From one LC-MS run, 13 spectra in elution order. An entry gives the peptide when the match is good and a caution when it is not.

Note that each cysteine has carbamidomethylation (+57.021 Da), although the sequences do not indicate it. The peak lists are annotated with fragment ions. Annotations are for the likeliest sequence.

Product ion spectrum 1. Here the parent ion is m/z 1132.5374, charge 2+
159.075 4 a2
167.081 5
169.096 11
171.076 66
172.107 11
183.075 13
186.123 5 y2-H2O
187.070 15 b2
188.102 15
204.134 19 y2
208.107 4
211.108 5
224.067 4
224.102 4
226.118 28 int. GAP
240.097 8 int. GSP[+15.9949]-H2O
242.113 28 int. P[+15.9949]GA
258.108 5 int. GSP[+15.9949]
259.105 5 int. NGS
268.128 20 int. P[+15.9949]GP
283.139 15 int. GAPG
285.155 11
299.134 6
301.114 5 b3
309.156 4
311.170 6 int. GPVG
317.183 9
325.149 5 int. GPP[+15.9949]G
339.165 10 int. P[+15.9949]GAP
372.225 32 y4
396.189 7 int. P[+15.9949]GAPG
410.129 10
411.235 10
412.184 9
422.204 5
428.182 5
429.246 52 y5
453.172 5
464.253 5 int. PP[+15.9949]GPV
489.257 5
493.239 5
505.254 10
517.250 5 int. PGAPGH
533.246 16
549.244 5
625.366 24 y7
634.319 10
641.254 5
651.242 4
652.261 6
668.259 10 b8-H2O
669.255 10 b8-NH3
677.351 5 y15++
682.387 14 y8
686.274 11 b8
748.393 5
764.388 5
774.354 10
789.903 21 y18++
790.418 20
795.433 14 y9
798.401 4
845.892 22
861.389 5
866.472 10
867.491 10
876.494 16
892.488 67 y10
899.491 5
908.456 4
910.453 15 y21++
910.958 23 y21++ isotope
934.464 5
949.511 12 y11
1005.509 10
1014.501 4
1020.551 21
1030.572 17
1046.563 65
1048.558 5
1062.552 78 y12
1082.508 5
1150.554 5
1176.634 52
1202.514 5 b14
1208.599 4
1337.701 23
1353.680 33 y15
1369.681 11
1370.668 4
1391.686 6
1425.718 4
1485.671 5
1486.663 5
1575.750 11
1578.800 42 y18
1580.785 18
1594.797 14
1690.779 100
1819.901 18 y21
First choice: GENGSP[+15.9949]GAPGAPGHP[+15.9949]GPP[+15.9949]GPVGPAGK (confidence 0.70)
Observed mass: 2263.060 Da

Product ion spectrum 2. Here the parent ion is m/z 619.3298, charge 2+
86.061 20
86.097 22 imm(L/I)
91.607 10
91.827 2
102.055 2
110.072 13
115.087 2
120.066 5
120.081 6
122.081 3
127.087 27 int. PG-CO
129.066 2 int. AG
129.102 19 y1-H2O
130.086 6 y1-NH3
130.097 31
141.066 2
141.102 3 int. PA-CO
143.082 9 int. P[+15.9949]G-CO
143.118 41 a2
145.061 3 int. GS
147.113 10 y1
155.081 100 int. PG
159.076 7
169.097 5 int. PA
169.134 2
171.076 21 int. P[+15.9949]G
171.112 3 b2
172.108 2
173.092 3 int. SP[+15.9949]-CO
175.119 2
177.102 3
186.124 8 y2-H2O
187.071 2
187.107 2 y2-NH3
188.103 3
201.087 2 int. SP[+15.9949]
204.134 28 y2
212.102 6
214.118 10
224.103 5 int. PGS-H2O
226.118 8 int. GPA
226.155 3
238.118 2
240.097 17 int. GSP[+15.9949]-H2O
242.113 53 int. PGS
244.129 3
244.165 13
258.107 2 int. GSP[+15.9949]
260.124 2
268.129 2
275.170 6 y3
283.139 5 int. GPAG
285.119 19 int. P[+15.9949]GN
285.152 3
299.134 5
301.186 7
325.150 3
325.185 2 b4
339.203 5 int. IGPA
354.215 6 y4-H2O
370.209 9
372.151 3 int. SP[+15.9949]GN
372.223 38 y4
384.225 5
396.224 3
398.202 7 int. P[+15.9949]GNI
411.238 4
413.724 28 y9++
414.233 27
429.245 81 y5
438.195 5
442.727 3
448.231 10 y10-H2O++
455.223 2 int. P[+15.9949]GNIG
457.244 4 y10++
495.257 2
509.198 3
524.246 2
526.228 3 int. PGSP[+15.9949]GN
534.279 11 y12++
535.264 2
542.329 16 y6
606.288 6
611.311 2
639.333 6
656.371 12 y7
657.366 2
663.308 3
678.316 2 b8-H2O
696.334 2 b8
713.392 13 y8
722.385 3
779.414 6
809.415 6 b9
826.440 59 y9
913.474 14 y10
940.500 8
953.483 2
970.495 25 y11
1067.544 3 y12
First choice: GLPGSP[+15.9949]GNIGPAGK (confidence 0.90)
PTMs: oxidation on P6
Matched intensity: 74%
Bond coverage: 12 of 13
Observed mass: 1236.645 Da
Stretches of unproven order: G1-L2

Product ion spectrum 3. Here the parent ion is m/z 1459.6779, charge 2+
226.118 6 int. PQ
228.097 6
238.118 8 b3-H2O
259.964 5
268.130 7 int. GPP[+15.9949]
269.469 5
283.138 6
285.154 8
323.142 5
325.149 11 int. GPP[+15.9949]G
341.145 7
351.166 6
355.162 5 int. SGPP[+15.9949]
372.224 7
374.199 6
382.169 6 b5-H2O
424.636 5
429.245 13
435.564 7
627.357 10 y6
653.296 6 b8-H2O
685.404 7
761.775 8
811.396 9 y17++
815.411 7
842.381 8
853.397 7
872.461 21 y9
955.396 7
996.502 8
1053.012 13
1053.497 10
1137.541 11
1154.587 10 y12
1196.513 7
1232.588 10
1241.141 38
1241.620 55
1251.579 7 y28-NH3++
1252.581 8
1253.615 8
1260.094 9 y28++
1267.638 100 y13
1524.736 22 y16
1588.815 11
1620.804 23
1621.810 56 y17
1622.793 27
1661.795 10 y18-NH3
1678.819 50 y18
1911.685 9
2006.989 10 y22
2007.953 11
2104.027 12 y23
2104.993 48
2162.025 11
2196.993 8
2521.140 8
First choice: GPTGSP[+15.9949]GTSGPP[+15.9949]GSAGPP[+15.9949]GSP[+15.9949]GPQGSTGPQGIR (confidence 0.35)
Observed mass: 2917.341 Da

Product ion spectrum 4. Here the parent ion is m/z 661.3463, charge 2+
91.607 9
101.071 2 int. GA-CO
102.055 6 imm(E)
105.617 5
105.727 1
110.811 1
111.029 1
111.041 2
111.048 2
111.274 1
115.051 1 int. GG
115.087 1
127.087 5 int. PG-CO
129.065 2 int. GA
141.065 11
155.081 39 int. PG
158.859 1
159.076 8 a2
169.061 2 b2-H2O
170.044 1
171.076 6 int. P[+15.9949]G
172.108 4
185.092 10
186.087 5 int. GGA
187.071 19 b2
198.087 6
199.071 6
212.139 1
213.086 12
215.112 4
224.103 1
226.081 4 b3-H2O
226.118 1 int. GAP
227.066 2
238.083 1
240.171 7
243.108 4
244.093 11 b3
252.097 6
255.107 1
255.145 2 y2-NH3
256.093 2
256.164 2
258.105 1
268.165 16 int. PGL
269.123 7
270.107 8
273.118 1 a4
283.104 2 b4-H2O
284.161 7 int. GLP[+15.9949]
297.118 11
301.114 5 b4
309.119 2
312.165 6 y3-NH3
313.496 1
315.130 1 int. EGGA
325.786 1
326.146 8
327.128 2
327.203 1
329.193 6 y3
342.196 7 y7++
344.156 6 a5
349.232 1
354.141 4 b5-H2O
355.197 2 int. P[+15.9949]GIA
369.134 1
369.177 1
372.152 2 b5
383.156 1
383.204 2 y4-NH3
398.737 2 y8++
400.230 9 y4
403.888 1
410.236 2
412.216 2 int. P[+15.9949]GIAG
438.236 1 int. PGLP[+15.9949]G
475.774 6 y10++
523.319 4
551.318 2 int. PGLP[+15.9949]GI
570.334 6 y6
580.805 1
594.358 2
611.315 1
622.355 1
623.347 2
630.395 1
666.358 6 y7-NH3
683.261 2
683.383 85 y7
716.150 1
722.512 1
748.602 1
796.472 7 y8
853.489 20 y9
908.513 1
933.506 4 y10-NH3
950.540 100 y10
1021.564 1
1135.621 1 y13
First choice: GEGGAPGLP[+15.9949]GIAGPR (confidence 0.90)
PTMs: oxidation on P9
Matched intensity: 71%
Bond coverage: 10 of 14
Observed mass: 1320.678 Da
Stretches of unproven order: G1-E2, G10-I11, G13-R15

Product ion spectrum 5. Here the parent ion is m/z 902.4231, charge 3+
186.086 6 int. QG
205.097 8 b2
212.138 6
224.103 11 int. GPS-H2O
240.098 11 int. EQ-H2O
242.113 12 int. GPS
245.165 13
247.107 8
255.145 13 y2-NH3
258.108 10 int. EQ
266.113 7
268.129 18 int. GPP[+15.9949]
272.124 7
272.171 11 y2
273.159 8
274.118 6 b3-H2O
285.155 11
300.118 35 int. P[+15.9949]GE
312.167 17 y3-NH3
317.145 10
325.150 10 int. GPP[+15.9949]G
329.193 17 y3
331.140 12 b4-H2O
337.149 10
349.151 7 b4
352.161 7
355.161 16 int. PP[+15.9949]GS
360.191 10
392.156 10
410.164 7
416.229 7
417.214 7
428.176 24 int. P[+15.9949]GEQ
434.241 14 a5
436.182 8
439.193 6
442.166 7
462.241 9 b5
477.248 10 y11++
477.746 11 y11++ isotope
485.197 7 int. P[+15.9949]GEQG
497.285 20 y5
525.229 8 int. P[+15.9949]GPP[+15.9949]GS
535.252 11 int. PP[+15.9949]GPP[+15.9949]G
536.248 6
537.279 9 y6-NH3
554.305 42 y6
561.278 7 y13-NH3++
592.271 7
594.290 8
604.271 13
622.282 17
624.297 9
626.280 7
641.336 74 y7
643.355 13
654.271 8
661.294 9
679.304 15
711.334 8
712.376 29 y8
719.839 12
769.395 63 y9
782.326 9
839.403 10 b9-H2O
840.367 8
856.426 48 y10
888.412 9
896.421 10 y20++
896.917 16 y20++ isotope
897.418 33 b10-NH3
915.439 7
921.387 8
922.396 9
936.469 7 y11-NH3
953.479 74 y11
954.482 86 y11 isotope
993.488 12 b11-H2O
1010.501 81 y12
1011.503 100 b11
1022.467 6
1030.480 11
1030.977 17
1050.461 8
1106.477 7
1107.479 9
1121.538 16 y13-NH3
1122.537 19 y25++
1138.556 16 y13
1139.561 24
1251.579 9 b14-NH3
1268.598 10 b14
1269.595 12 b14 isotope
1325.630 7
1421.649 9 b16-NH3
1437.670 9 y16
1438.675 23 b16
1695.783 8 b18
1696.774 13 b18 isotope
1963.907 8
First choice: GFSGLQGPP[+15.9949]GPP[+15.9949]GSP[+15.9949]GEQGPSGASGPAGPR (confidence 0.65)
Observed mass: 2704.247 Da

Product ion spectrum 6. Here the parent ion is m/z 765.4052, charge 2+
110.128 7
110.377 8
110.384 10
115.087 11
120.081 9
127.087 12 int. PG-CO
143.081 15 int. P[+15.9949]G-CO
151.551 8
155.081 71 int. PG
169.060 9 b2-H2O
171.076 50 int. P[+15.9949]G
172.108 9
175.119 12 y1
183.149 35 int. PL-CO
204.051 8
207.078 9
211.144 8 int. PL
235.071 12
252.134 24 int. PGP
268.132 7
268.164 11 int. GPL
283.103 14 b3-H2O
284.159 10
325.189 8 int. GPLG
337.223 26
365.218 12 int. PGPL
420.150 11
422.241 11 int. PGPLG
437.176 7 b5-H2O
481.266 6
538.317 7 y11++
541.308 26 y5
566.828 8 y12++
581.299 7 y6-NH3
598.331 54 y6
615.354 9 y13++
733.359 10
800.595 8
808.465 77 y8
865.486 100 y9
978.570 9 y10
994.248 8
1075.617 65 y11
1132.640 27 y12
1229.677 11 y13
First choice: EGNPGPLGPIGPP[+15.9949]GVR (confidence 0.70)
Observed mass: 1528.796 Da

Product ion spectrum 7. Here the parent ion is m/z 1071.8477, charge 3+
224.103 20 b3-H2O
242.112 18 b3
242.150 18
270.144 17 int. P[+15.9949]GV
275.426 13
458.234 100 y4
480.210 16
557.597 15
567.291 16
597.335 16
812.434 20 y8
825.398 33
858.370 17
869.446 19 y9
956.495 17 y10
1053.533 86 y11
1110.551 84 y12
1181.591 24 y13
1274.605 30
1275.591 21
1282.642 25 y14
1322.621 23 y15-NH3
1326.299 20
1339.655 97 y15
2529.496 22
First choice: GPSGPP[+15.9949]GP[+15.9949]DGNKGEP[+15.9949]GVVGAVGTAGPSGPSGLPGER (confidence 0.20); or GPSGP[+15.9949]P[+15.9949]GPDGNKGEP[+15.9949]GVVGAVGTAGPSGPSGLPGER (confidence 0.20)
Observed mass: 3212.521 Da

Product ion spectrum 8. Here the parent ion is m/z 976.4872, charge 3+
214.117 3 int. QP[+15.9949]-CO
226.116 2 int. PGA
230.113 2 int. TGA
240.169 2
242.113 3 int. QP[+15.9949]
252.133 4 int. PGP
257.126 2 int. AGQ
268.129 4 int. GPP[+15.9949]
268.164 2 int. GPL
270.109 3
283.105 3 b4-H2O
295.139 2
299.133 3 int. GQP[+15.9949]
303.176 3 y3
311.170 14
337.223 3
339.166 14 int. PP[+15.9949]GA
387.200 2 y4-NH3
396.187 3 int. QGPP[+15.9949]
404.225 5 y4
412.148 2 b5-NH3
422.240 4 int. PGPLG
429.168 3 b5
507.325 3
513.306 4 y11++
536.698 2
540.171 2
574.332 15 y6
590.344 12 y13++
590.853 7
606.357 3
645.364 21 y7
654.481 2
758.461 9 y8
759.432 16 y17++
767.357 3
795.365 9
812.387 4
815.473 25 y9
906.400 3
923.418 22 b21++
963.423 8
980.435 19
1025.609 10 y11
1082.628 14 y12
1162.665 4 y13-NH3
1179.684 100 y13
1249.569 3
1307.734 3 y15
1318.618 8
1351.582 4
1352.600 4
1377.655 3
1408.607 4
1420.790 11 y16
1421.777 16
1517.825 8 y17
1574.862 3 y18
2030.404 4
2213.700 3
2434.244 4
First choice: GDAGQP[+15.9949]GEKGSPGAQGPP[+15.9949]GAPGPLGIAGITGAR (confidence 0.15); or GDAGQPGEKGSP[+15.9949]GAQGPP[+15.9949]GAPGPLGIAGITGAR (confidence 0.10)
Observed mass: 2926.440 Da

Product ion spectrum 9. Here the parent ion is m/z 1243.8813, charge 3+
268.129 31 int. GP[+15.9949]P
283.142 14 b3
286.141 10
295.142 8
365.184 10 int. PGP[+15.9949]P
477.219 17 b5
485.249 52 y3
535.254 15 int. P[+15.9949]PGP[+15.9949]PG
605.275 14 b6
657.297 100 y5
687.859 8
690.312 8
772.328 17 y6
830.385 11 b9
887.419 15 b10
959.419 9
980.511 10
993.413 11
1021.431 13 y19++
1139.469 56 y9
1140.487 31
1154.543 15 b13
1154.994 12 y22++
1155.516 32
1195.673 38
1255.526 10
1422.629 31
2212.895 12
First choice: GPQGHQGPAGP[+15.9949]PGP[+15.9949]PGP[+15.9949]PGPP[+15.9949]GVSGGGYDFGYDGDFYR (confidence 0.05); or GPQGHQGPAGPP[+15.9949]GP[+15.9949]PGP[+15.9949]PGP[+15.9949]PGVSGGGYDFGYDGDFYR (confidence 0.05); or GPQGHQGPAGP[+15.9949]PGPP[+15.9949]GP[+15.9949]PGP[+15.9949]PGVSGGGYDFGYDGDFYR (confidence 0.05); or GPQGHQGPAGP[+15.9949]PGP[+15.9949]PGPP[+15.9949]GP[+15.9949]PGVSGGGYDFGYDGDFYR (confidence 0.05)
Observed mass: 3728.622 Da

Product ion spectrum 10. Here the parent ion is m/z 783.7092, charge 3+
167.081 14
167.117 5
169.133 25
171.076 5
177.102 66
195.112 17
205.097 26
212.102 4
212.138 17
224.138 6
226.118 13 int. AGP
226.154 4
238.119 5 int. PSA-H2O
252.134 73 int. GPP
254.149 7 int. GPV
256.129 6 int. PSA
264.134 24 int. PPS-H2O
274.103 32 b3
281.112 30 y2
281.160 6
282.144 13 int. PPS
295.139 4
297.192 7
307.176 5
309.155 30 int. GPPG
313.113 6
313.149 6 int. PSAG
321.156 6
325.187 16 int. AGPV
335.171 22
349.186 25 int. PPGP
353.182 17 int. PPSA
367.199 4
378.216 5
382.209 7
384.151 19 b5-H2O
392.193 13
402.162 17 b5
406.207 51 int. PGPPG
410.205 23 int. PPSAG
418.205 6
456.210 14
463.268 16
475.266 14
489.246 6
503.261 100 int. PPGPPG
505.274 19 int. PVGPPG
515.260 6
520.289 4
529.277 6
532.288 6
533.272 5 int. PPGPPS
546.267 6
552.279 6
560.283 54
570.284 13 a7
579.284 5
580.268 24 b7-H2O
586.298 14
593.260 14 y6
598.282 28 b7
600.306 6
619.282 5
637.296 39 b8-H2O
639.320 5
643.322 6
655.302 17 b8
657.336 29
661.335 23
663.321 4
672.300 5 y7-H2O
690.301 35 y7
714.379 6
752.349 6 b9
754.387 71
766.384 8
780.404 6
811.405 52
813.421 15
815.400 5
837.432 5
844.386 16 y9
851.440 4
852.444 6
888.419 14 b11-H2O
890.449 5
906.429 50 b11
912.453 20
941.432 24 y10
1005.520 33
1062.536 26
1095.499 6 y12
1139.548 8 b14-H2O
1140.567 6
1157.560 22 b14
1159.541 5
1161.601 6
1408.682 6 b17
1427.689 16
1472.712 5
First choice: TGDAGPVGPPGPPGPPGPPGPPSAGFD (confidence 0.99)
PTMs: none
Matched intensity: 51%
Bond coverage: 13 of 26
Observed mass: 2348.106 Da
Cleavage: one end was not made by the enzyme
Stretches of unproven order: T1-D3, A4-G5, P6-V7, P10-G11, P12-G14, P16-G17, P19-G20, P22-G25, F26-D27

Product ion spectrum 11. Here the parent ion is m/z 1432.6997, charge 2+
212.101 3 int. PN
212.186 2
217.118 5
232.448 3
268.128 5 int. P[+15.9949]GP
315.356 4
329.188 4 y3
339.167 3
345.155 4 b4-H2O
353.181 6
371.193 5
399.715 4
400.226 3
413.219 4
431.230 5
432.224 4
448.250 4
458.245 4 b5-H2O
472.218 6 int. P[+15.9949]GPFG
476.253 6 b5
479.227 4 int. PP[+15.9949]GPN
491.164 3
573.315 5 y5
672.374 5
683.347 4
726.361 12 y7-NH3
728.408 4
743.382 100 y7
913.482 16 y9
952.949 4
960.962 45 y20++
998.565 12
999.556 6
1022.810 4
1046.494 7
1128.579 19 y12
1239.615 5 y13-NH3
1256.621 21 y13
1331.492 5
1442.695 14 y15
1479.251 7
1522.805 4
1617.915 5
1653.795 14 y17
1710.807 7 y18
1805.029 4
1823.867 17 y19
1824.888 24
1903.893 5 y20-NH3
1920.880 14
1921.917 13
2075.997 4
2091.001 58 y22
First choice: GFTGLQGLP[+15.9949]GPP[+15.9949]GPNGEQGSAGIP[+15.9949]GPFGPR (confidence 0.40)
Observed mass: 2863.385 Da

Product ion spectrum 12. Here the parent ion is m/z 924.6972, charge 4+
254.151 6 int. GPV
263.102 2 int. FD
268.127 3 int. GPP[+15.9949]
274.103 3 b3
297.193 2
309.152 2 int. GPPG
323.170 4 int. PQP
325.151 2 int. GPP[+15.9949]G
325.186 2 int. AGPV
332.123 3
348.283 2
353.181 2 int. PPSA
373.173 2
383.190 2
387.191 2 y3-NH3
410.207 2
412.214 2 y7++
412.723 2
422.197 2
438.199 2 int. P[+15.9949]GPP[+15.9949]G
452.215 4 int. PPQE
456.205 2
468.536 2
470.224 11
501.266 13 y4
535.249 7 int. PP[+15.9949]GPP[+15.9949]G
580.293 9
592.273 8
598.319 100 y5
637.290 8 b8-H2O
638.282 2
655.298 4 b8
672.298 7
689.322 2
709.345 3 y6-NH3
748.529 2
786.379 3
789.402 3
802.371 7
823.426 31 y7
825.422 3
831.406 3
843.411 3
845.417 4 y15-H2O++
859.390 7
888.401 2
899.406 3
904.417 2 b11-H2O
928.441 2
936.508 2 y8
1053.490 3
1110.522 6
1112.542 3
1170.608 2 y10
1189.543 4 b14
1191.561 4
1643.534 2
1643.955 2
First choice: TGDAGPVGPP[+15.9949]GPP[+15.9949]GP[+15.9949]PGPPGPPSAGFDFSFLPQPPQEK (confidence 0.20); or TGDAGPVGP[+15.9949]P[+15.9949]GPPGPP[+15.9949]GPPGPPSAGFDFSFLPQPPQEK (confidence 0.05); or TGDAGPVGP[+15.9949]P[+15.9949]GPPGPPGPP[+15.9949]GPPSAGFDFSFLPQPPQEK (confidence 0.05)
Observed mass: 3694.760 Da

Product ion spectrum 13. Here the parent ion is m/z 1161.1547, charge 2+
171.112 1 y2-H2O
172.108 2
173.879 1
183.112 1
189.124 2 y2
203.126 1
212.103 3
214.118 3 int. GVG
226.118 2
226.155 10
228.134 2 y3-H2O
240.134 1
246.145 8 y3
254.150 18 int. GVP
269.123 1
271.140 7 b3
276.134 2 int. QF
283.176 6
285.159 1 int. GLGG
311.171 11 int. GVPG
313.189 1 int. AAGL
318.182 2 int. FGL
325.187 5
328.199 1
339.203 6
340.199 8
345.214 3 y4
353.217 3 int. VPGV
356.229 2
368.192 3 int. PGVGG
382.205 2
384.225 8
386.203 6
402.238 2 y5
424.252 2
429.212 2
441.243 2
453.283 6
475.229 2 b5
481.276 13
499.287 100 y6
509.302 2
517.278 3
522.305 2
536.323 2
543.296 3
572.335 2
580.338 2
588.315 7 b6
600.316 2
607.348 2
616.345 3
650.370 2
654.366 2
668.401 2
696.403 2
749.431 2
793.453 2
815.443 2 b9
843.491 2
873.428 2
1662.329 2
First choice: AAQFGLVGAAGLGGLGVGGLGVPGVGGL (confidence 0.90)
PTMs: none
Matched intensity: 58%
Bond coverage: 9 of 27
Observed mass: 2320.295 Da
Cleavage: one end was not made by the enzyme
Stretches of unproven order: A1-Q3, F4-G5, V7-A9, A10-V22, G27-L28

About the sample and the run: The analysed material came from Homo sapiens. Sample conditions: material: skin, inner arm (sun-protected); extract: insoluble ECM fraction (CNBr digest). Peptides were produced with trypsin as the protease. Mass spectrometer: LTQ Orbitrap Velos. Fragmentation method: HCD.